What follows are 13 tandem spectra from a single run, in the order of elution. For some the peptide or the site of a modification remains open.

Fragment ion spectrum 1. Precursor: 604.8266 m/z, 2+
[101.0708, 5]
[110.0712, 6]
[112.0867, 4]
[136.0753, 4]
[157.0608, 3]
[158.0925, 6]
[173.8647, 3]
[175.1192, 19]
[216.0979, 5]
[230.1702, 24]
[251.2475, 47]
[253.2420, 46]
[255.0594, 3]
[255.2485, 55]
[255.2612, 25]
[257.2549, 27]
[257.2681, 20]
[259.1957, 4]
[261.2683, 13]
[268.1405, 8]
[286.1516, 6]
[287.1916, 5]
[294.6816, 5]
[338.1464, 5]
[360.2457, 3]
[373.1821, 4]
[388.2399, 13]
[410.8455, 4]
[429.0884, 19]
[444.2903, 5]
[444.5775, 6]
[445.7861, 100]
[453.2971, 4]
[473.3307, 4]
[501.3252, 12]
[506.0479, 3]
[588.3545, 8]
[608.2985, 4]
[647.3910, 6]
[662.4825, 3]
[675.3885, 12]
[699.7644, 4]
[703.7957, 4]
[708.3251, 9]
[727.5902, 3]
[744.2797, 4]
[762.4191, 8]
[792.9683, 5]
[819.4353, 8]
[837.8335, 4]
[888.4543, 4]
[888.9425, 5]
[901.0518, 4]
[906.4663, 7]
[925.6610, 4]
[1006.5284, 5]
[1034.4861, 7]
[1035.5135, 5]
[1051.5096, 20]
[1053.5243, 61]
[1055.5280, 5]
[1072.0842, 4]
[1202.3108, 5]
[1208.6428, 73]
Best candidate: (tmt)-GTISSSGSQR
Probability correct: 99%
Modified residues: a TMT 6/10/11-plex tag on the N-terminus; Elemental formula: C45[13C]4H86N15[15N]O19; Theoretical neutral mass: 1207.6360 Da; Matched intensity: 30%; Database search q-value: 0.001
Annotation:
mz,ion
101.0708,imm(Q)
112.0867,imm(R-NH3)
158.0925,y(1)-NH3
175.1192,y(1)
230.1702,whole tag
259.1957,a(1)
286.1516,y(2)-NH3
287.1916,b(1)
360.2457,a(2)
373.1821,y(3)-NH3
388.2399,b(2)
473.3307,a(3)
501.3252,b(3)
588.3545,b(4)
647.3910,a(5)
675.3885,b(5)
708.3251,y(7)
762.4191,b(6)
819.4353,b(7)
888.4543,b(8)-H2O
906.4663,b(8)
1208.6428,parent

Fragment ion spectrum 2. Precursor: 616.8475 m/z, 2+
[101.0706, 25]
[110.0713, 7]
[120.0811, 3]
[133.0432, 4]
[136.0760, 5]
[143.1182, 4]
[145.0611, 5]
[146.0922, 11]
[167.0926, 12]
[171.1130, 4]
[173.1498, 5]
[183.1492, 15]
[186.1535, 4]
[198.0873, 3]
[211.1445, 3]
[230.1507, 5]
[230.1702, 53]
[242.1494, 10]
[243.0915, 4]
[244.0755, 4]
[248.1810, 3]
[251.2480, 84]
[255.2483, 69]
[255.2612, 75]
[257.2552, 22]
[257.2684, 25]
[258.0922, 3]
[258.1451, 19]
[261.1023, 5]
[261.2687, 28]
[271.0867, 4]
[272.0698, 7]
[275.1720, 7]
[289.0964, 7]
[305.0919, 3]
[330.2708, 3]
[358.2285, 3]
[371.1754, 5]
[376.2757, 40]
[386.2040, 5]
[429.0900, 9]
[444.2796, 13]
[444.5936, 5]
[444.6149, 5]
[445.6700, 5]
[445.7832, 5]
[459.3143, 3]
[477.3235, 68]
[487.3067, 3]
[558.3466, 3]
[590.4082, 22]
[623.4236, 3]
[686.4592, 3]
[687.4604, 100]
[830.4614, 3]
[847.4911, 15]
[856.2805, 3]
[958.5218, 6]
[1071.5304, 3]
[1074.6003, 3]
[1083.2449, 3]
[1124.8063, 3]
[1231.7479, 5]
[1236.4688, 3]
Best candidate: SGIQC(cam)PITK(tmt)
Probability correct: 99%
Modified residues: carbamidomethylation on C5 and a TMT 6/10/11-plex tag on K9; Elemental formula: C50[13C]4H94N13[15N]O16S; Theoretical neutral mass: 1231.6797 Da; Matched intensity: 42%; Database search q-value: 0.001
Annotation:
mz,ion
101.0706,imm(Q)
133.0432,imm(C(cam))
145.0611,b(2)
230.1507,a(3)
230.1702,whole tag
258.1451,b(3)
371.1754,internal-C(cam)PI
376.2757,y(1)
386.2040,b(4)
459.3143,y(2)-H2O
477.3235,y(2)
590.4082,y(3)
687.4604,y(4)
830.4614,y(5)-NH3
847.4911,y(5)
958.5218,y(6)-NH3

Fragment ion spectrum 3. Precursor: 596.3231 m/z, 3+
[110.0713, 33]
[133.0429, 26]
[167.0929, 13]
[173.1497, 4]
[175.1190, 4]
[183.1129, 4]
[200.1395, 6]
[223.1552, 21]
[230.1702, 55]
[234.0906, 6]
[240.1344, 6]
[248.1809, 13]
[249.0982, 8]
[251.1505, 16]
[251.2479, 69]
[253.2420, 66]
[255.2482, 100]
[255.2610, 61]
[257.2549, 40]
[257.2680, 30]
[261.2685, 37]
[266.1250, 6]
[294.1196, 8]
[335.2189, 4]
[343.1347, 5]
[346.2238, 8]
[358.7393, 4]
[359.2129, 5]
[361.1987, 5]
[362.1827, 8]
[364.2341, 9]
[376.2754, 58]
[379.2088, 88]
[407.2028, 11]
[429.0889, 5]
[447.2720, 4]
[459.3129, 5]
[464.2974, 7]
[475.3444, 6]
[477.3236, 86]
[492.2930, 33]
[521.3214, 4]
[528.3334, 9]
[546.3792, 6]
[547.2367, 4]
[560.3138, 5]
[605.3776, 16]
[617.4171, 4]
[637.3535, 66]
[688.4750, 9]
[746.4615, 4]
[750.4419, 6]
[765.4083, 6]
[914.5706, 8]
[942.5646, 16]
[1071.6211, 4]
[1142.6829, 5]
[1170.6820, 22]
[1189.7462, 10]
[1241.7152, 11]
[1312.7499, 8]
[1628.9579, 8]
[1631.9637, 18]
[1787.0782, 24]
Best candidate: IQHILC(cam)TGNLC(cam)TK(tmt)
Probability correct: 98%
Modified residues: carbamidomethylation on C6, carbamidomethylation on C11 and a TMT 6/10/11-plex tag on K13; Elemental formula: C73[13C]4H132N21[15N]O22S2; Theoretical neutral mass: 1785.9433 Da; Matched intensity: 40%; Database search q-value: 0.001
Annotation:
mz,ion
110.0713,imm(H)
133.0429,imm(C(cam))
230.1702,whole tag
361.1987,b(3)-H2O
362.1827,b(3)-NH3
364.2341,internal-HIL
376.2754,y(1)
379.2088,b(3)
459.3129,y(2)-H2O
464.2974,a(4)
477.3236,y(2)
492.2930,b(4)
605.3776,b(5)
637.3535,y(3)
750.4419,y(4)
765.4083,b(6)

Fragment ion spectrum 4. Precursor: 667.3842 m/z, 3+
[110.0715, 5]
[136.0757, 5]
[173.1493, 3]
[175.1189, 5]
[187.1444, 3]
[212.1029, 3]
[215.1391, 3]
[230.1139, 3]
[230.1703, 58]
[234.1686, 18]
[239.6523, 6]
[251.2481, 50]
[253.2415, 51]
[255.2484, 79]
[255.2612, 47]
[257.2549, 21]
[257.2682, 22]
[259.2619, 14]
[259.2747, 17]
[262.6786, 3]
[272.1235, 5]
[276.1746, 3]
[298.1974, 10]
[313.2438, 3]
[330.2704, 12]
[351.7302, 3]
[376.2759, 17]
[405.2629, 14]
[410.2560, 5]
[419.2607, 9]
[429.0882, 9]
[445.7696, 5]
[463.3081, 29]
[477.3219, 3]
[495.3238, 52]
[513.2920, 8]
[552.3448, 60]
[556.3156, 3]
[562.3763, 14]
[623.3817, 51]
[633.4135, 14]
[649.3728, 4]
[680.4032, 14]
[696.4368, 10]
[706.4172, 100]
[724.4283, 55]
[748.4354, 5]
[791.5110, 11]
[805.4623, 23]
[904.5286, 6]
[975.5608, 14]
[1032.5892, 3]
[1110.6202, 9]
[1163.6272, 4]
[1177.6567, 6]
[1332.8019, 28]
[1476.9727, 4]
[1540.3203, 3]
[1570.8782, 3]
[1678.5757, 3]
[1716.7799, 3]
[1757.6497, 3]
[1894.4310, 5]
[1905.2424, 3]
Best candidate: K(tmt)HGATIMGAVGDAVSK(tmt)
Probability correct: 98%
Modified residues: a TMT 6/10/11-plex tag on K1 and a TMT 6/10/11-plex tag on K16; Elemental formula: C81[13C]8H152N22[15N]2O25S; Theoretical neutral mass: 1999.1290 Da; Matched intensity: 54%; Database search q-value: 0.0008; Protein match: Hemoglobin subunit alpha-A (A0A3Q2D3G2)
Annotation:
mz,ion
110.0715,imm(H)
187.1444,internal-TI-CO
212.1029,internal-GAT-H2O
215.1391,internal-TI
230.1139,internal-GAT
230.1703,whole tag
239.6523,b(2)-NH3²⁺
272.1235,internal-VGD
330.2704,a(1)
376.2759,y(1)
410.2560,b(6)-H2O²⁺
419.2607,b(6)²⁺
463.3081,y(2)
495.3238,b(2)
513.2920,b(8)²⁺
552.3448,b(3)
562.3763,y(3)
623.3817,b(4)
633.4135,y(4)
696.4368,a(5)
706.4172,b(5)-H2O
724.4283,b(5)
748.4354,y(5)
805.4623,y(6)
904.5286,y(7)
975.5608,y(8)
1032.5892,y(9)
1163.6272,y(10)

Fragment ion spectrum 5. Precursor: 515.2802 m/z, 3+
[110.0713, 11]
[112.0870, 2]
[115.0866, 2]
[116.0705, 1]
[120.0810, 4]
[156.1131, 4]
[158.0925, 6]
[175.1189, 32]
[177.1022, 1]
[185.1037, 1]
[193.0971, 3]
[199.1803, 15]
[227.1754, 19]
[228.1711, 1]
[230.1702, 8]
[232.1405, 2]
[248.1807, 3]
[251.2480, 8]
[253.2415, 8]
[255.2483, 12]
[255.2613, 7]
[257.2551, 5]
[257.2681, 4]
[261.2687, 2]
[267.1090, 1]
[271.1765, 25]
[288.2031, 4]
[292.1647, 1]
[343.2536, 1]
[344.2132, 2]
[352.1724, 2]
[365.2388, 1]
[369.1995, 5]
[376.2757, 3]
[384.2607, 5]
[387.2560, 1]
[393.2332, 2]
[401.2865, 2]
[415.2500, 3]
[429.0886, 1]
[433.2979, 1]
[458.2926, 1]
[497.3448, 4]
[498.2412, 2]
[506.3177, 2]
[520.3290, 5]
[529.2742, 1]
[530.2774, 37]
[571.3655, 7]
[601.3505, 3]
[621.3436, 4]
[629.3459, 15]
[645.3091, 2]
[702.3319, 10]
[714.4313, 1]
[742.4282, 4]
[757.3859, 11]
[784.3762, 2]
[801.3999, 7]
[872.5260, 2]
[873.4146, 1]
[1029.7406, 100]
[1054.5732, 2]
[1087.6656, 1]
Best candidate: (tmt)-NADVIVGFEHGR isolated at M+1
Probability correct: 99%
Modified residues: a TMT 6/10/11-plex tag on the N-terminus; Elemental formula: C65[13C]4H108N19[15N]O20; Theoretical neutral mass: 1541.8153 Da; Matched intensity: 36%; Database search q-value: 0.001
Annotation:
mz,ion
110.0713,imm(H)
112.0870,imm(R-NH3)
120.0810,imm(F)
158.0925,y(1)-NH3
175.1189,y(1)
185.1037,y(3)²⁺
230.1702,whole tag
232.1405,y(2)
344.2132,b(1)
352.1724,y(3)-NH3
369.1995,y(3)
387.2560,a(2)
415.2500,b(2)
498.2412,y(4)
530.2774,b(3)
601.3505,a(4)
629.3459,b(4)
645.3091,y(5)
702.3319,y(6)
714.4313,a(5)
742.4282,b(5)
784.3762,y(7)-NH3
801.3999,y(7)

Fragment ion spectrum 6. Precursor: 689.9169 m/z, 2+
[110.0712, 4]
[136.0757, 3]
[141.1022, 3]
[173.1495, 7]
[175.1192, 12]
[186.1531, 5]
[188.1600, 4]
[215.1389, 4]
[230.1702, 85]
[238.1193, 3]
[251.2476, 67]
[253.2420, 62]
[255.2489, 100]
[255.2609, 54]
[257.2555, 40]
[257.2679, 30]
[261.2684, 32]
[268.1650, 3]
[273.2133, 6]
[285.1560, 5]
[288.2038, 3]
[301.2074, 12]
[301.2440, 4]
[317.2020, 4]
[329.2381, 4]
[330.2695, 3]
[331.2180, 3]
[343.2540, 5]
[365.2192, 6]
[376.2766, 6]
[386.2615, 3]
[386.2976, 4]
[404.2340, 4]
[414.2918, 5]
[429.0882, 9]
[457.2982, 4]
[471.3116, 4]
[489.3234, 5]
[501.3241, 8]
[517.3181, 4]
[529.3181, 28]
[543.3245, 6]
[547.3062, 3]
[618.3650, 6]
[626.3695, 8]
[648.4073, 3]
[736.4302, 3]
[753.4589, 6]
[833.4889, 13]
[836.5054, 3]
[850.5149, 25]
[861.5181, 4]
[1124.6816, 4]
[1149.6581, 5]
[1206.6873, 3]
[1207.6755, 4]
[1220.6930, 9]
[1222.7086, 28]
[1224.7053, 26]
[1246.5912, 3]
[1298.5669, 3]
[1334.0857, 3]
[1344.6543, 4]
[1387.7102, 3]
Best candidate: none found

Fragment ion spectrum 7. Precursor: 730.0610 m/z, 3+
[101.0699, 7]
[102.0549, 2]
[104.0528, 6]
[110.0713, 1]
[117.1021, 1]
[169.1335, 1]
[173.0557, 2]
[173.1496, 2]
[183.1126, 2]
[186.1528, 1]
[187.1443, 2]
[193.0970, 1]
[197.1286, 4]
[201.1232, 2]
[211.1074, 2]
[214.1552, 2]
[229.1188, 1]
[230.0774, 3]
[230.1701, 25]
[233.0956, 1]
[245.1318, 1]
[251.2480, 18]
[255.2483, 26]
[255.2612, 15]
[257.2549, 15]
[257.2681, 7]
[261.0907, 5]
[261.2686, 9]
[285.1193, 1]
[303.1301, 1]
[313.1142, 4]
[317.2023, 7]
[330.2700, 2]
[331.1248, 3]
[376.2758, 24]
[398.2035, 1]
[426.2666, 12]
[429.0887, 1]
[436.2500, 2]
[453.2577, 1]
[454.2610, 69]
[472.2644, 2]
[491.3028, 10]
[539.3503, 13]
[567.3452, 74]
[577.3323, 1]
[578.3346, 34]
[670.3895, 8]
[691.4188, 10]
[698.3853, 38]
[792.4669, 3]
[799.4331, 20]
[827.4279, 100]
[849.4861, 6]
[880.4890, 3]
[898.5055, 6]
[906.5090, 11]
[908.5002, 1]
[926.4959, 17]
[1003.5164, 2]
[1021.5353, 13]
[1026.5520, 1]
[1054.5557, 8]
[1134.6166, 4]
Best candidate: (tmt)-SHLMEVQLN(deam)GGTISDK(tmt)
Probability correct: 90%
Modified residues: a TMT 6/10/11-plex tag on the N-terminus, deamidation on N9 and a TMT 6/10/11-plex tag on K16; Elemental formula: C88[13C]8H160N22[15N]2O31S; Theoretical neutral mass: 2187.1611 Da; Matched intensity: 82%
Annotation:
mz,ion
101.0699,imm(Q)
102.0549,imm(E)
104.0528,imm(M)
110.0713,imm(H)
173.0557,internal-N(deam)G
183.1126,internal-IS-H2O
201.1232,internal-IS
211.1074,internal-EV-H2O
229.1188,internal-EV
230.0774,internal-N(deam)GG
230.1701,whole tag
233.0956,internal-ME-CO
245.1318,internal-LM
261.0907,internal-ME
317.2023,b(1)
331.1248,internal-N(deam)GGT
376.2758,y(1)
426.2666,a(2)
436.2500,b(2)-H2O
454.2610,b(2)
491.3028,y(2)
539.3503,a(3)
567.3452,b(3)
578.3346,y(3)
670.3895,a(4)
691.4188,y(4)
698.3853,b(4)
792.4669,y(5)
799.4331,a(5)
827.4279,b(5)
849.4861,y(6)
898.5055,a(6)
906.5090,y(7)
926.4959,b(6)
1003.5164,y(8)-H2O
1021.5353,y(8)
1054.5557,b(7)
1134.6166,y(9)

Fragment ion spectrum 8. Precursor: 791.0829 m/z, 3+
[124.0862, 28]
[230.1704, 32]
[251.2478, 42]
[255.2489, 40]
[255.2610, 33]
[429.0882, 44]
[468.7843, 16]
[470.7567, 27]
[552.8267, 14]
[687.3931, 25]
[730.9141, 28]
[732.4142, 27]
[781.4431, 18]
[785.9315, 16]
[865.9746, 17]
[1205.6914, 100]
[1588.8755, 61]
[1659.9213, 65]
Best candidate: (tmt)-GEYK(tmt)PATPASQAAMQSLY
Probability correct: 90%
Modified residues: a TMT 6/10/11-plex tag on the N-terminus and a TMT 6/10/11-plex tag on K4; Elemental formula: C100[13C]8H169N23[15N]2O32S; Theoretical neutral mass: 2370.2295 Da; Matched intensity: 59%; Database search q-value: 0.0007
Annotation:
mz,ion
230.1704,whole tag
468.7843,b(4)²⁺
552.8267,b(6)²⁺
687.3931,b(9)²⁺
730.9141,b(10)²⁺
785.9315,b(11)-H2O²⁺
865.9746,b(13)²⁺
1205.6914,b(7)
1588.8755,b(11)
1659.9213,b(12)

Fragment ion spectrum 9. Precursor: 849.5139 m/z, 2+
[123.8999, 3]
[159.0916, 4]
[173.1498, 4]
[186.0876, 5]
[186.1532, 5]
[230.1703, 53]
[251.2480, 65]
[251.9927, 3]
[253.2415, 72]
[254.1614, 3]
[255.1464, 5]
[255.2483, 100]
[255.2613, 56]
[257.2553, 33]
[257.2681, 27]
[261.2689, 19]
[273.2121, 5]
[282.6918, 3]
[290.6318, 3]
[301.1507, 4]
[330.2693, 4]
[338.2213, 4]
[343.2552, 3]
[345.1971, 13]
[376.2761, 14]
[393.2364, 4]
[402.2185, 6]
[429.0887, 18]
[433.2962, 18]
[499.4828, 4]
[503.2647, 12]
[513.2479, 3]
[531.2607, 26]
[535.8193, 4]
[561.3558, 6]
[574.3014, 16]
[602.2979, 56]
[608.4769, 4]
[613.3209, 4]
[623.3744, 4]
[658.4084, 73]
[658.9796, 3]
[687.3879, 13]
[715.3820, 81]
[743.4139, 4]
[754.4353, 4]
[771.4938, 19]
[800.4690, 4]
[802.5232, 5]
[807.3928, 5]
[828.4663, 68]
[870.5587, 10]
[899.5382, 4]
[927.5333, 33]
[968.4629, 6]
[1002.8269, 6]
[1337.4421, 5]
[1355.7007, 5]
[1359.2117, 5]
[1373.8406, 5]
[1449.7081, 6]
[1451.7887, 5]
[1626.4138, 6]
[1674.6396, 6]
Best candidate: (tmt)-N(deam)GEALLVLPQGK(tmt)
Probability correct: 99%
Modified residues: a TMT 6/10/11-plex tag on the N-terminus, deamidation on N1 and a TMT 6/10/11-plex tag on K12; Elemental formula: C71[13C]8H134N16[15N]2O22; Theoretical neutral mass: 1697.0129 Da; Matched intensity: 49%; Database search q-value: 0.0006; Protein match: 15-hydroxyprostaglandin dehydrogenase [NAD(+)] (A0A3Q2EKM4)
Annotation:
mz,ion
186.0876,internal-QG
230.1703,whole tag
345.1971,b(1)
376.2761,y(1)
402.2185,b(2)
433.2962,y(2)
503.2647,a(3)
513.2479,b(3)-H2O
531.2607,b(3)
561.3558,y(3)
574.3014,a(4)
602.2979,b(4)
658.4084,y(4)
687.3879,a(5)
715.3820,b(5)
771.4938,y(5)
800.4690,a(6)
828.4663,b(6)
870.5587,y(6)
899.5382,a(7)
927.5333,b(7)

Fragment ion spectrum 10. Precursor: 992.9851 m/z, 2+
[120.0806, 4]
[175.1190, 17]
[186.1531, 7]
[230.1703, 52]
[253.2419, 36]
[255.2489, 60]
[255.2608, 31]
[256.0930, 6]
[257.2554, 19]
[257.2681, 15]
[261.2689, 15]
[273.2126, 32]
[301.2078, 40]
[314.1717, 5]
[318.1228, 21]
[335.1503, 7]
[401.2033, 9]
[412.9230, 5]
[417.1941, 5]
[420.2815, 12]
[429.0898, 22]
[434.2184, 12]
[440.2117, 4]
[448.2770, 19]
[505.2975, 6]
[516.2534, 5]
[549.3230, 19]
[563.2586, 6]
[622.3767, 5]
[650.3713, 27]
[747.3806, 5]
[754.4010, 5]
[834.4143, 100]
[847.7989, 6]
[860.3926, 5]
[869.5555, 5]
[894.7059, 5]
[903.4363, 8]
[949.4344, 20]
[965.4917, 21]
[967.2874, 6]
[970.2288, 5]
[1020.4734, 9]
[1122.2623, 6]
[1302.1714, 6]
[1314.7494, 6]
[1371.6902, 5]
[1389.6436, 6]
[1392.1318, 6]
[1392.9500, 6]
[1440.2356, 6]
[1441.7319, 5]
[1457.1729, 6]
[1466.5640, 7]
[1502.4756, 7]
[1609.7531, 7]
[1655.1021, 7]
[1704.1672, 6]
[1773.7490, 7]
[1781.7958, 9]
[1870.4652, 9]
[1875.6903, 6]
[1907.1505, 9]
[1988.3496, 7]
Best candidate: (tmt)-AFTTWEAN(deam)SAIEVC(cam)R
Probability correct: 90%
Modified residues: a TMT 6/10/11-plex tag on the N-terminus, deamidation on N8 and carbamidomethylation on C14; Elemental formula: C84[13C]4H134N21[15N]O28S; Theoretical neutral mass: 1983.9563 Da; Matched intensity: 52%
Annotation:
mz,ion
120.0806,imm(F)
175.1190,y(1)
230.1703,whole tag
273.2126,a(1)
301.2078,b(1)
314.1717,internal-AIE
318.1228,y(2)-NH3
335.1503,y(2)
401.2033,internal-SAIE
417.1941,y(3)-NH3
420.2815,a(2)
434.2184,y(3)
448.2770,b(2)
549.3230,b(3)
563.2586,y(4)
622.3767,a(4)
650.3713,b(4)
747.3806,y(6)
834.4143,y(7)
949.4344,y(8)
965.4917,b(6)
1020.4734,y(9)

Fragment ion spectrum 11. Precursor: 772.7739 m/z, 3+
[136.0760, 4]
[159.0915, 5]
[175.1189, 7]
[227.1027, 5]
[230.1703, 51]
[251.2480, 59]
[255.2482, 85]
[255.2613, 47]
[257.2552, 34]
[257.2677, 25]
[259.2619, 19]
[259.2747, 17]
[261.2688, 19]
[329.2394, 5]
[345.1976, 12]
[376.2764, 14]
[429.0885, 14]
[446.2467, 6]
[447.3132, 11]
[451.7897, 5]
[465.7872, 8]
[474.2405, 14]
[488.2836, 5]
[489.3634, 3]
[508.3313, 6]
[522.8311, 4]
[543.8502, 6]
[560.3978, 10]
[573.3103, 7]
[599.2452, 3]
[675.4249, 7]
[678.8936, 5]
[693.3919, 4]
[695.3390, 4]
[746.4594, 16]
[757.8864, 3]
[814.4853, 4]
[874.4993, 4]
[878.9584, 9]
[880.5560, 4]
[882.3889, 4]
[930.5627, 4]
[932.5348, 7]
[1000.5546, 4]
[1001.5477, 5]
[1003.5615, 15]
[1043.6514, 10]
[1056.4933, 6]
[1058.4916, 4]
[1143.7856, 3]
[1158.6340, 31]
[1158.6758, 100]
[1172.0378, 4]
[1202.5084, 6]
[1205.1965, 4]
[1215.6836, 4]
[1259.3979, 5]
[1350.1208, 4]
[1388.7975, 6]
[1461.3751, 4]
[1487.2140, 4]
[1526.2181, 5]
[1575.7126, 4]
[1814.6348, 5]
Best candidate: (tmt)-DEVK(tmt)LDPEWADLAK(tmt)
Probability correct: 99%
Modified residues: a TMT 6/10/11-plex tag on the N-terminus, a TMT 6/10/11-plex tag on K4 and a TMT 6/10/11-plex tag on K14; Elemental formula: C97[13C]12H173N20[15N]3O31; Theoretical neutral mass: 2315.2981 Da; Matched intensity: 40%; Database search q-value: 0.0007; Protein match: Methylmalonyl-CoA mutase, mitochondrial (A0A3Q2CXV4)
Annotation:
mz,ion
159.0915,imm(W)
230.1703,whole tag
345.1976,b(1)
376.2764,y(1)
446.2467,a(2)
447.3132,y(2)
465.7872,b(4)²⁺
474.2405,b(2)
560.3978,y(3)
573.3103,b(3)
599.2452,internal-PEWAD
675.4249,y(4)
746.4594,y(5)
878.9584,b(11)²⁺
930.5627,b(4)
932.5348,y(6)
1043.6514,b(5)
1158.6340,y(8)
1158.6758,b(6)

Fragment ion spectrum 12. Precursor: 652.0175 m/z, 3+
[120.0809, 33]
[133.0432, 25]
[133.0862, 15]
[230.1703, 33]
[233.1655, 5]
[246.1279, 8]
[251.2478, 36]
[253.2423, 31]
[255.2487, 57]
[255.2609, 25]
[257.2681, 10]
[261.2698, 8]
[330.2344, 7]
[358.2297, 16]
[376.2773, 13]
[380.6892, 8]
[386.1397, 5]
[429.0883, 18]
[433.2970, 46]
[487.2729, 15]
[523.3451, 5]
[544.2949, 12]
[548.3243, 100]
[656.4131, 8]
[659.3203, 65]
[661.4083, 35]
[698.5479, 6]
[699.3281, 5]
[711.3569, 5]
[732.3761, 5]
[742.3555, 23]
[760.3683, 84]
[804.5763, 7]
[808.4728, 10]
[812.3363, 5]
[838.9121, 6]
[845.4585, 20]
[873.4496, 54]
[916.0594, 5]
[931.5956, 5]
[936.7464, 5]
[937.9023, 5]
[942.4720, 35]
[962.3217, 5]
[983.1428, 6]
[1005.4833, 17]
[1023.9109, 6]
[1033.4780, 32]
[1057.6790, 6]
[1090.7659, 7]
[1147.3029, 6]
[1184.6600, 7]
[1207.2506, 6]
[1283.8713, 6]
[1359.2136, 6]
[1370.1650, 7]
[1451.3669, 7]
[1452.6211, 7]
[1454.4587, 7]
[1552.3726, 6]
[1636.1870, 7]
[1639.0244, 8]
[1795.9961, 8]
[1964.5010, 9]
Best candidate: (tmt)-QEGDTLC(cam)LFIN(deam)GK(tmt)
Probability correct: 99%
Modified residues: a TMT 6/10/11-plex tag on the N-terminus, carbamidomethylation on C7, deamidation on N11 and a TMT 6/10/11-plex tag on K13; Elemental formula: C80[13C]8H142N18[15N]2O27S; Theoretical neutral mass: 1953.0283 Da; Matched intensity: 59%; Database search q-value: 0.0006; Protein match: Aldehyde oxidase 6 (A0A3Q2DJQ9)
Annotation:
mz,ion
120.0809,imm(F)
133.0432,imm(C(cam))
230.1703,whole tag
330.2344,a(1)
358.2297,b(1)
376.2773,y(1)
433.2970,y(2)
487.2729,b(2)
544.2949,b(3)
548.3243,y(3)
659.3203,b(4)
661.4083,y(4)
732.3761,a(5)
742.3555,b(5)-H2O
760.3683,b(5)
808.4728,y(5)
845.4585,a(6)
873.4496,b(6)
1005.4833,a(7)
1033.4780,b(7)

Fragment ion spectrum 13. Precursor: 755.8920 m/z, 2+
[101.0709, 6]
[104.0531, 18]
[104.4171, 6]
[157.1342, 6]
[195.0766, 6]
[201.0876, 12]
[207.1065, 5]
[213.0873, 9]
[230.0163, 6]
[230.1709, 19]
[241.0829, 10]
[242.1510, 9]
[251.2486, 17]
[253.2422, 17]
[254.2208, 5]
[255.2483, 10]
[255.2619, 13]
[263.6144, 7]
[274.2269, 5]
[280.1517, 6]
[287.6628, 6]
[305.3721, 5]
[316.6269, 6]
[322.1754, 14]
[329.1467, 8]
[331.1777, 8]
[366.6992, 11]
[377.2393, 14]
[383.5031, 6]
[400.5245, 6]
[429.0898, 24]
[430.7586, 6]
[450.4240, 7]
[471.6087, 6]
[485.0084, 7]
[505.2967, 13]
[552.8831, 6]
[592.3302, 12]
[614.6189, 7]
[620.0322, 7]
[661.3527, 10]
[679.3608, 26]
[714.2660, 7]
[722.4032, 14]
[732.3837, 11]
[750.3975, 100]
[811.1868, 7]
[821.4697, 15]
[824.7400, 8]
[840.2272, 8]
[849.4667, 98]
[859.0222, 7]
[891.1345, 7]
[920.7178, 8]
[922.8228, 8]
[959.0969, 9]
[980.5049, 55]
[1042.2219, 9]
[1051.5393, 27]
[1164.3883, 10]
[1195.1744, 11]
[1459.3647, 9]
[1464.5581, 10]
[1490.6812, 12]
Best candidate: (tmt)-FQSSAVMALQEA
Probability correct: 99%
Modified residues: a TMT 6/10/11-plex tag on the N-terminus; Elemental formula: C63[13C]4H108N15[15N]O21S; Theoretical neutral mass: 1509.7700 Da; Matched intensity: 54%; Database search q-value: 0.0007; Protein match: Core Histone H2A/H2B/H3 domain-containing protein (A0A3Q2DFY3)
Annotation:
mz,ion
101.0709,imm(Q)
104.0531,imm(M)
201.0876,y(2)-H2O
230.1709,whole tag
242.1510,internal-LQ
329.1467,y(3)-H2O
377.2393,b(1)
505.2967,b(2)
592.3302,b(3)
661.3527,b(4)-H2O
679.3608,b(4)
722.4032,a(5)
732.3837,b(5)-H2O
750.3975,b(5)
821.4697,a(6)
849.4667,b(6)
980.5049,b(7)
1051.5393,b(8)

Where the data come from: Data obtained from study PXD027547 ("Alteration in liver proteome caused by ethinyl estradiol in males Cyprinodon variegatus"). In terms of species, the sample is from Cyprinodon variegatus. The sample: run type: fraction series; material: liver; sex: male; TMT mix: 5 ethinyl estradiol 100 ng/L pools and 5 solvent control (DMSO) pools; time: 7 days exposure. Protease: trypsin. Acquired on LTQ Orbitrap Elite.